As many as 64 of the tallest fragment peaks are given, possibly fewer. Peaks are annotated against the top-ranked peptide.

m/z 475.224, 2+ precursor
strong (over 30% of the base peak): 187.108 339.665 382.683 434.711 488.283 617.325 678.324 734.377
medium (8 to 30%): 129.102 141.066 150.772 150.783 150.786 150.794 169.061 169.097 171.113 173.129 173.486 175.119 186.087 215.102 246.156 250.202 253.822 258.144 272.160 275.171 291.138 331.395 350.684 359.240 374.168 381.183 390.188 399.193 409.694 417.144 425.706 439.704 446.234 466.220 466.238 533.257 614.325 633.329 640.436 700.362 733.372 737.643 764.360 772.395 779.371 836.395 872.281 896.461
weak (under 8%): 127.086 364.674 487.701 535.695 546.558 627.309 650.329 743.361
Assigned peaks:
y1 175.119
y2 246.156
y3 359.240
y4 488.283
y5 617.325
y6 764.360
y6^2+ 382.683
y7^2+ 439.704
b2 186.087
y6-64 700.362
y6-64^2+ 350.684
y6-17^2+ 374.168
b2-17 169.061
p-18^2+ 466.220
Peptide call: ANM(ox)EELAR
Confidence in the match: very strong, 99%
Molecular formula: C37H64N12O15S; Intensity explained: 27%; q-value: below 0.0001; From protein: methylmalonate-semialdehyde dehydrogenase (CoA acylating) (CHLRE_16g675650v5, A8J3L9); Position in protein: 110-117; Measured neutral mass: 948.433 Da; Stretches of unproven order: none

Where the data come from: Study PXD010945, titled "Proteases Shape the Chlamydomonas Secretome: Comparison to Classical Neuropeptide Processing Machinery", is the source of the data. The origin of the sample is Chlamydomonas reinhardtii. Sample details: material: soluble secretome of mating gametes; extract: SDS-PAGE gel slice, tryptic digest. Digestion protease: trypsin. Measurements were performed with Orbitrap Fusion as the instrument.